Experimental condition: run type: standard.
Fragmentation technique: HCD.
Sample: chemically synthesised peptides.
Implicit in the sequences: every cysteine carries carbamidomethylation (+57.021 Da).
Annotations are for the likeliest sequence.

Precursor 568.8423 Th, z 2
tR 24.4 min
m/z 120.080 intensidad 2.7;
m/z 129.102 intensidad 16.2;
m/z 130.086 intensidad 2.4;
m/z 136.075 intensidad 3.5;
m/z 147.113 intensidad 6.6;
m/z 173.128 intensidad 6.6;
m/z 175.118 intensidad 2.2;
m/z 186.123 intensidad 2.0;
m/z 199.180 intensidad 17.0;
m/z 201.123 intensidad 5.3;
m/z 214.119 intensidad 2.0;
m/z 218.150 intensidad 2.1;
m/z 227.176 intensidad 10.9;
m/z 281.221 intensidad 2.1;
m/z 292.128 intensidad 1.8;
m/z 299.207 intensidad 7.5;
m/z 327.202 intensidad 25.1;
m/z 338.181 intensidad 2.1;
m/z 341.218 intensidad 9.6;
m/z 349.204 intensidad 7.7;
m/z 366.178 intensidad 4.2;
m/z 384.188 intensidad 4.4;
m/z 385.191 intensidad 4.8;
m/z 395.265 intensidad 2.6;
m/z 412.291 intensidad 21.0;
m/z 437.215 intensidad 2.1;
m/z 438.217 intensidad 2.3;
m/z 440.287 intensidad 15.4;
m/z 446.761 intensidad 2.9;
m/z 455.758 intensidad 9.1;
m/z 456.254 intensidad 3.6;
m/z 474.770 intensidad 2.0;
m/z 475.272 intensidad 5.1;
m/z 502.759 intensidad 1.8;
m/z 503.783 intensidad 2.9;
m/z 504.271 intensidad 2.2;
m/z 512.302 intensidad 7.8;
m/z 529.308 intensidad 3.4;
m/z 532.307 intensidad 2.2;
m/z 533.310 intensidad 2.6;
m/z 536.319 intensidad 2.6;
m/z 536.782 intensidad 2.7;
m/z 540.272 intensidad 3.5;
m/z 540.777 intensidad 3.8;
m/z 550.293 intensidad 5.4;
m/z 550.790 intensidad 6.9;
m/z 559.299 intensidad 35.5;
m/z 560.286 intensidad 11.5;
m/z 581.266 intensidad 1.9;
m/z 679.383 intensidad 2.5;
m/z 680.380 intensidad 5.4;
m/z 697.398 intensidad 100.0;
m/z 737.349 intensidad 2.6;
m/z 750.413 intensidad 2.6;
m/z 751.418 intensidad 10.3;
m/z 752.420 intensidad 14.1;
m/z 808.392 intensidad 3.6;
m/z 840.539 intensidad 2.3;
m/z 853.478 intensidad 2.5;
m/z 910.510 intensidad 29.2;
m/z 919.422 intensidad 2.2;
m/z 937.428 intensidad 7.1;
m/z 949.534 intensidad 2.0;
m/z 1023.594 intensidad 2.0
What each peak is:
y6+: 697.398
y9+: 910.510
LGGV internal: 327.202
a5+: 412.291
a2+: 199.180
y1-H2O+: 129.102
b5+: 440.287
b2+: 227.176
b4+: 341.218
y9++: 455.758
y10++: 512.302
y6++: 349.204
y1+: 147.113
y4+: 529.308
y10-NH3++: 503.783
y6-H2O+: 679.383
y1-NH3+: 130.086
GGV internal: 214.119
y10+: 1023.594
Proposed peptide: ILGGVPAPERK
P(correct): 0.99
Modifications: none; Molecular formula: C51H89N15O14; Calculated mass: 1135.6713 Da; Error: -1.1 ppm; Intensity explained: 58%; Precursor neutral mass: 1135.670 Da